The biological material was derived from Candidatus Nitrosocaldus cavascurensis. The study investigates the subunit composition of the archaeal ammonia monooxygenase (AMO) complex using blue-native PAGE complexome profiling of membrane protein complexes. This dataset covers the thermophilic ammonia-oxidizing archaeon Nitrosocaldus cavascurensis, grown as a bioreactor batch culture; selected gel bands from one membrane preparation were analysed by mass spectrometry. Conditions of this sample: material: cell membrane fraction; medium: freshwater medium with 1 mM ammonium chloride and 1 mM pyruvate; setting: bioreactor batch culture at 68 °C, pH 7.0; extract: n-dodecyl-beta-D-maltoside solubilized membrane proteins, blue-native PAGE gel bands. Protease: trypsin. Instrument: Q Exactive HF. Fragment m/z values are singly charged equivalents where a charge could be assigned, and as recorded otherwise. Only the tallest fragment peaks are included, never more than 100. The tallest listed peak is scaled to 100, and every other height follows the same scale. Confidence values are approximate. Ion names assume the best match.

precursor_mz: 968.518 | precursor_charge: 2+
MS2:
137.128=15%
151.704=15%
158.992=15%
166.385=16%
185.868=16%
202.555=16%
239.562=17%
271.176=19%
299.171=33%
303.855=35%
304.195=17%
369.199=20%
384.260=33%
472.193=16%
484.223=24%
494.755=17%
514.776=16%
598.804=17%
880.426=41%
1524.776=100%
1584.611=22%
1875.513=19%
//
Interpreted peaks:
  369.199 y3 +GHR
  484.223 y4 +N(deam)
  880.426 y8
  1524.776 y14
  299.171 b4
  271.176 a4
Putative peptide: LGAGIPIASYIGPEIN(deam)GHR
Confidence in the match: 0.90
Next best: none close
Share of listed intensity explained: 44% | Protein match: YNCE-like beta-propeller domain-containing protein (NCAV_0415, A0A2K5APS5) | Location: 511-529 | Protein's organism: Candidatus Nitrosocaldus | Measured neutral mass: 1935.021 Da